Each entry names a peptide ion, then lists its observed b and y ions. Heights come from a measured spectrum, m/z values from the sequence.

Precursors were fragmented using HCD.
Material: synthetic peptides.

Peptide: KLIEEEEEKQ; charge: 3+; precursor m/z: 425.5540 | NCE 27
<pre>
147.076[0.43] y1,
242.186[0.23] b2,
242.660[0.01] b4^2,
267.132[0.04] y4^2,
275.171[0.64] y2,
307.181[0.03] b5^2,
331.653[0.01] y5^2,
355.270[1.00] b3,
404.214[0.71] y3,
484.313[0.69] b4,
517.238[0.04] y8^2,
533.257[0.81] y4,
613.356[0.71] b5,
662.299[0.27] y5,
742.398[0.20] b6,
791.342[0.03] y6,
871.441[0.03] b7,
1000.483[0.03] b8
</pre>

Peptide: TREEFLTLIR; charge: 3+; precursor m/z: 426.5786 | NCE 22
<pre>
175.119[0.04] y1,
201.147[0.02] y3^2,
251.671[0.10] y4^2,
258.624[0.02] b4^2,
288.203[0.20] y2,
308.213[0.04] y5^2,
332.158[0.05] b5^2,
387.199[0.01] b3,
388.701[0.04] b6^2,
401.287[0.32] y3,
439.224[0.06] b7^2,
502.335[1.00] y4,
516.241[0.24] b4,
615.419[0.12] y5,
663.310[0.71] b5,
776.394[0.18] b6,
877.441[0.03] b7
</pre>

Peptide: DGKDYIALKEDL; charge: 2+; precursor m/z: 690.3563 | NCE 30
<pre>
132.102[0.25] y1,
247.129[0.22] y2,
301.151[0.34] b3,
376.171[0.14] y3,
416.178[0.94] b4,
502.774[0.04] b9^2,
504.266[1.00] y4,
567.295[0.50] b10^2,
579.241[0.51] b5,
604.332[0.24] y10^2,
617.350[0.47] y5,
624.809[0.86] b11^2,
632.843[0.32] y11^2,
688.388[0.88] y6,
692.325[0.53] b6,
763.362[0.40] b7,
801.472[0.42] y7,
876.446[0.49] b8,
964.535[0.30] y8,
1004.541[0.17] b9,
1079.562[0.32] y9,
1133.584[0.06] b10
</pre>

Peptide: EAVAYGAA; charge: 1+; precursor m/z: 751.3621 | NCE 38
<pre>
161.092[0.28] y2,
201.087[0.91] b2,
218.114[0.18] y3,
300.155[1.00] b3,
371.193[0.42] b4,
381.177[0.28] y4,
591.277[0.08] b6
</pre>

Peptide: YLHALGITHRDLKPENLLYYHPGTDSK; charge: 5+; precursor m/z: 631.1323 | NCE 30
<pre>
147.113[0.17] y1,
234.145[1.00] y2,
277.155[0.10] b2,
302.650[0.38] y6^2,
349.172[0.02] y3,
414.214[0.37] b3,
450.219[0.02] y4,
452.712[0.01] y8^2,
485.251[0.13] b4,
507.241[0.11] y5,
534.243[0.07] y9^2,
545.267[0.09] y14^3,
582.321[0.06] b15^3,
590.785[0.09] y10^2,
598.335[0.12] b5,
604.294[0.87] y6,
620.336[0.05] b16^3,
625.660[0.07] y16^3,
639.341[0.14] b11^2,
647.327[0.05] y11^2,
658.030[0.14] b17^3,
695.725[0.07] b18^3,
704.349[0.09] y12^2,
741.353[0.09] y7,
750.079[0.11] b19^3,
759.931[0.06] b13^2,
804.434[0.07] b20^3,
817.396[0.13] y14^2,
850.120[0.02] b21^3,
852.106[0.05] y22^3,
881.444[0.15] y15^2,
882.471[0.06] b22^3,
904.416[0.07] y8,
986.542[0.06] b17^2,
1067.479[0.11] y9,
1124.615[0.04] b19^2,
1206.147[0.05] b20^2
</pre>

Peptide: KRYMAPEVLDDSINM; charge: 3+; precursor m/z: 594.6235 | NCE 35
<pre>
150.058[1.00] y1,
264.101[0.96] y2,
285.203[0.03] b2,
325.676[0.02] b5^2,
374.202[0.05] b6^2,
438.723[0.34] b7^2,
448.267[0.02] b3,
488.258[0.69] b8^2,
544.800[0.35] b9^2,
579.307[0.12] b4,
602.313[0.49] b10^2,
650.344[0.36] b5,
659.827[0.65] b11^2,
703.343[0.74] b12^2,
747.397[0.03] b6,
759.885[0.08] b13^2,
816.906[0.05] b14^2,
827.384[0.02] y14^2,
876.440[0.25] b7,
975.508[0.24] b8,
1088.592[0.08] b9,
1203.619[0.04] b10,
1318.646[0.02] b11
</pre>

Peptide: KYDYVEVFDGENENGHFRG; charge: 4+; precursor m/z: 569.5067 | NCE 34
<pre>
204.100[0.01] b3^2,
232.140[0.22] y2,
258.638[0.02] y4^2,
292.166[0.05] b2,
379.209[0.39] y3,
399.687[0.08] b6^2,
407.193[0.12] b3,
408.691[0.02] y7^2,
460.197[0.02] y12^3,
465.712[0.29] y8^2,
516.268[0.20] y4,
530.234[0.08] y9^2,
536.234[0.05] y14^3,
558.745[0.68] y10^2,
573.289[0.36] y5,
616.258[0.55] y11^2,
669.324[0.32] b5,
687.332[1.00] y6,
689.792[0.36] y12^2,
739.326[0.05] y13^2,
798.367[0.56] b6,
816.375[0.18] y7,
897.435[0.24] b7,
930.418[0.20] y8,
1059.460[0.02] y9,
1116.482[0.06] y10,
1231.509[0.05] y11
</pre>

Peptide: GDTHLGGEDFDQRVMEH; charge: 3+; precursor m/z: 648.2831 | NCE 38
<pre>
156.077[1.00] y1,
173.056[0.02] b2,
274.103[0.02] b3,
285.119[0.09] y2,
384.170[0.04] b8^2,
400.198[0.13] y6^2,
411.162[0.24] b4,
416.160[0.06] y3,
515.217[0.01] b10^2,
524.246[0.07] b5,
531.245[0.04] y8^2,
581.268[0.02] b6,
588.759[0.02] y9^2,
671.329[0.03] y5,
681.791[0.02] y11^2,
710.302[0.05] y12^2,
714.811[0.02] b13^2,
766.844[0.01] y13^2,
767.332[0.03] b8,
799.388[0.10] y6,
882.359[0.02] b9,
914.415[0.05] y7,
1061.483[0.04] y8,
1176.510[0.03] y9,
1419.596[0.02] y12
</pre>

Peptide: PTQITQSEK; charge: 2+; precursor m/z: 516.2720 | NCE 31
<pre>
147.113[0.40] y1,
199.108[0.53] b2,
276.155[0.10] y2,
327.166[0.32] b3,
363.187[0.17] y3,
440.250[0.13] b4,
467.746[0.10] y8^2,
491.246[0.10] y4,
592.294[0.61] y5,
705.378[0.76] y6,
833.436[0.98] y7,
885.431[0.07] b8,
934.484[1.00] y8
</pre>